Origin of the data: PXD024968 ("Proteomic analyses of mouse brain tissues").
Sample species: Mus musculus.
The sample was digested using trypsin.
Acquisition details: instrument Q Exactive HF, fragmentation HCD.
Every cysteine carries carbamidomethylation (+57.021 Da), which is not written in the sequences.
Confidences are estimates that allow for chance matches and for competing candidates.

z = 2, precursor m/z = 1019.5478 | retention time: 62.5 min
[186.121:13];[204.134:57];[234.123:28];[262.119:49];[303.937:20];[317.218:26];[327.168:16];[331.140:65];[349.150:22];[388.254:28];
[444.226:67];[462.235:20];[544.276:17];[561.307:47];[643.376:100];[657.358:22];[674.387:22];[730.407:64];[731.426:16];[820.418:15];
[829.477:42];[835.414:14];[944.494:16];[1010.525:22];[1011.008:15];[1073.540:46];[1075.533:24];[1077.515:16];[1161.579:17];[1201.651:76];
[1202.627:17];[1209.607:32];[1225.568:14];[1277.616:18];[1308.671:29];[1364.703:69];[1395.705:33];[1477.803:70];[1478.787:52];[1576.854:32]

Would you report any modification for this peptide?
None.

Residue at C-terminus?
Lysine, symbol K.

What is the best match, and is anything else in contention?
NFSLVLYKEDVSPGTAIGK [almost certain]

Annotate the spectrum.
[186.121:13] y2-H2O;[204.134:57] y2;[234.123:28] a2;[262.119:49] b2;[303.937:20] ?;[317.218:26] y3;[327.168:16] int(PGTA);[331.140:65] b3-H2O;[349.150:22] b3;[388.254:28] y4;
[444.226:67] b4-H2O;[462.235:20] b4;[544.276:17] b5-NH3;[561.307:47] b5;[643.376:100] y7;[657.358:22] b6-NH3;[674.387:22] b6;[730.407:64] y8;[731.426:16] ?;[820.418:15] b7-NH3;
[829.477:42] y9;[835.414:14] ?;[944.494:16] y10;[1010.525:22] precursor-H2O++;[1011.008:15] ?;[1073.540:46] y11;[1075.533:24] ?;[1077.515:16] ?;[1161.579:17] ?;[1201.651:76] y12;
[1202.627:17] ?;[1209.607:32] b10;[1225.568:14] ?;[1277.616:18] ?;[1308.671:29] b11;[1364.703:69] y13;[1395.705:33] b12;[1477.803:70] y14;[1478.787:52] ?;[1576.854:32] y15